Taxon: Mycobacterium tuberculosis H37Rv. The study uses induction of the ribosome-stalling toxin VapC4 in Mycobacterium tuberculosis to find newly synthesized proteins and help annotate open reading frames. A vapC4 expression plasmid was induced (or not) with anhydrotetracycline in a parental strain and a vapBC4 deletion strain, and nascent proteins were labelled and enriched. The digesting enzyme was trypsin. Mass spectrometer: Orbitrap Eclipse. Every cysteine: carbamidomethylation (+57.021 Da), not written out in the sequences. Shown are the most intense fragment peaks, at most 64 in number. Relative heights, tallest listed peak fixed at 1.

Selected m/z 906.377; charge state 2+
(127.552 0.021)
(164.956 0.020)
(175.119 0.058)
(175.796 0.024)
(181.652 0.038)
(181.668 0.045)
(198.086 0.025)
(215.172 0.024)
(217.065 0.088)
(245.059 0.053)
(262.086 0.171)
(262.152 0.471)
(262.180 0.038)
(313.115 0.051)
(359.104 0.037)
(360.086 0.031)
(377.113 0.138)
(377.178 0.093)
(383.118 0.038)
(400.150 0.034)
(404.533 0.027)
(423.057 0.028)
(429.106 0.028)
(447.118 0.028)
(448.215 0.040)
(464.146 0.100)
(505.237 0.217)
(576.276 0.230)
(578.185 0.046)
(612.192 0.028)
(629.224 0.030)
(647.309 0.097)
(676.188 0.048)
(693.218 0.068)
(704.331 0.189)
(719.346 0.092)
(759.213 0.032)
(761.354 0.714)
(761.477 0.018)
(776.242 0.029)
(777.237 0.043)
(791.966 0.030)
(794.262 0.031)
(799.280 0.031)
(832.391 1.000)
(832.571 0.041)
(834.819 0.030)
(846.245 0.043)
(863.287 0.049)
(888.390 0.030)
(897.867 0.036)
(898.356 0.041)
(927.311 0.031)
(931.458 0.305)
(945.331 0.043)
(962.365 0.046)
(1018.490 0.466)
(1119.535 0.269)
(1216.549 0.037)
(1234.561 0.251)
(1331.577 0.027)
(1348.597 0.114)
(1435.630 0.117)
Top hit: M(ox)NDSNDTSVAGGAAGADSR, 0.99
Modifications: oxidation on M1
Formula: C67H110N24O33S
Calculated mass: 1810.7388 Da
Matched intensity: 85%
Bond coverage: 17 of 18
Taxon: Mycobacterium tuberculosis
Order not shown by the fragments: M1-N2
Ion assignments:
(127.552 0.021) ?
(164.956 0.020) ?
(175.119 0.058) y1
(175.796 0.024) ?
(181.652 0.038) ?
(181.668 0.045) ?
(198.086 0.025) b2-CH4SO
(215.172 0.024) ?
(217.065 0.088) ?
(245.059 0.053) b2-NH3
(262.086 0.171) b2
(262.152 0.471) y2
(262.180 0.038) ?
(313.115 0.051) b3-CH4SO
(359.104 0.037) b3-H2O
(360.086 0.031) b3-NH3
(377.113 0.138) b3
(377.178 0.093) y3
(383.118 0.038) ?
(400.150 0.034) ?
(404.533 0.027) ?
(423.057 0.028) ?
(429.106 0.028) ?
(447.118 0.028) b4-NH3
(448.215 0.040) y4
(464.146 0.100) b4
(505.237 0.217) y5
(576.276 0.230) y6
(578.185 0.046) b5
(612.192 0.028) ?
(629.224 0.030) ?
(647.309 0.097) y7
(676.188 0.048) b6-NH3
(693.218 0.068) b6
(704.331 0.189) y8
(719.346 0.092) ?
(759.213 0.032) ?
(761.354 0.714) y9
(761.477 0.018) ?
(776.242 0.029) b7-H2O
(777.237 0.043) b7-NH3
(791.966 0.030) ?
(794.262 0.031) b7
(799.280 0.031) ?
(832.391 1.000) y10
(832.571 0.041) ?
(834.819 0.030) ?
(846.245 0.043) ?
(863.287 0.049) b8-H2O
(888.390 0.030) ?
(897.867 0.036) prec-NH3 2+
(898.356 0.041) ?
(927.311 0.031) ?
(931.458 0.305) y11
(945.331 0.043) ?
(962.365 0.046) b9-H2O
(1018.490 0.466) y12
(1119.535 0.269) y13
(1216.549 0.037) y14-H2O
(1234.561 0.251) y14
(1331.577 0.027) y15-NH3
(1348.597 0.114) y15
(1435.630 0.117) y16